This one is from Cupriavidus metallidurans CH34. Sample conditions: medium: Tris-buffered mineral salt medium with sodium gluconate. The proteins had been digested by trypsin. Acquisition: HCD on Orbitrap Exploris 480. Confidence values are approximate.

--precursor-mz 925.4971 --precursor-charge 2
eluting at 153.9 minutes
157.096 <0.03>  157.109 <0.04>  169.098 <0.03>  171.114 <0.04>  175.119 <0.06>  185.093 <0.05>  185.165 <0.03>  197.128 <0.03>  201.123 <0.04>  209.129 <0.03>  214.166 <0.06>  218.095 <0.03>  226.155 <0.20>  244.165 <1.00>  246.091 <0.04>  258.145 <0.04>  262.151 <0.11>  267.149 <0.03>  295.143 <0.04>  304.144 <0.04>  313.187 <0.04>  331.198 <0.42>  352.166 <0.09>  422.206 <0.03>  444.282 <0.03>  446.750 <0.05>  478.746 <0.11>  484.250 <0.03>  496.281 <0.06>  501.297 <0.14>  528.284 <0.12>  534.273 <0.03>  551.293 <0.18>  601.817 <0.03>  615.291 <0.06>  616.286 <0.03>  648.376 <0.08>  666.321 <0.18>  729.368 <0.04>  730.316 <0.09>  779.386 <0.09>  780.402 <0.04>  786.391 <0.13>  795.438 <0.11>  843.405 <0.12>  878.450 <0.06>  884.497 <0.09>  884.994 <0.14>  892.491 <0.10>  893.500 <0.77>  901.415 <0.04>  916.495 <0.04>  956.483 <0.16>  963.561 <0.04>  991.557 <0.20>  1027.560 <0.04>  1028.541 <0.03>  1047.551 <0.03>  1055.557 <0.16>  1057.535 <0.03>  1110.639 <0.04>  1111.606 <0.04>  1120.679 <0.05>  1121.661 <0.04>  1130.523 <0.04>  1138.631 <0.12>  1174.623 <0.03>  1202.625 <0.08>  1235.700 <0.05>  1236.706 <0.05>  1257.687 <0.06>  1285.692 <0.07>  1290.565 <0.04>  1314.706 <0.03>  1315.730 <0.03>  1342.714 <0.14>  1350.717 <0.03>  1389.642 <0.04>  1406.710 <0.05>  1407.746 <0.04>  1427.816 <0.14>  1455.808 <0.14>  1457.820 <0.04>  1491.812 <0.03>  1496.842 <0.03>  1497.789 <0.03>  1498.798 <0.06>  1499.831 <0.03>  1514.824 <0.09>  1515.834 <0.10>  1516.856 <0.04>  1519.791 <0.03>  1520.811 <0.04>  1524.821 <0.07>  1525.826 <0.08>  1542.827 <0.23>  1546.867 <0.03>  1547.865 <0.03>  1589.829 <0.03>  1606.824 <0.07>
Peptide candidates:
1) RM(ox)PVDDILVFFGLSPK (confidence 0.99)
PTMs: oxidation on M2 | Molecular formula: C86H136N20O23S | Theoretical neutral mass: 1848.9808 Da | Error: -0.6 ppm | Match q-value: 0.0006
Peak annotations: y2 244.165 | precursor-CH4SO^2 893.500 | y3 331.198 | b14-CH4SO 1542.827 | b9-CH4SO 991.557 | y2-H2O 226.155 | b5-CH4SO 551.293 | b6-CH4SO 666.321 | b9 1055.557 | b8 956.483 | y5 501.297 | b12-CH4SO 1342.714 | b9^2 528.284 | b7 843.405 | b10-CH4SO 1138.631 | y7 795.438 | b8^2 478.746 | b8-CH4SO 892.491 | int FFG 352.166 | b6 730.316 | b10 1202.625 | y6 648.376 | b11-CH4SO 1285.692 | b14 1606.824 | b5 615.291 | b12 1406.710 | y11 iso1 1236.706 | y11 1235.700 | y10 1120.679 | b2 304.144 | y3-H2O 313.187 | a9 1027.560 | int GLS 258.145 | precursor-H2O^2 916.495 | b10^2 601.817 | y12 1350.717 | y4 444.282 | y14 iso1 1547.865 | b13 1519.791 | y14 1546.867 | a10 1174.623
Probably co-isolated: NMITGAAQMDGAILVC(cam)SAADGPMPQTR, charge 3, m/z 926.10; its peaks: y1 175.119 | b2 246.091 | y6 729.368 | y7 786.391 | y8 901.415 | y11 1130.523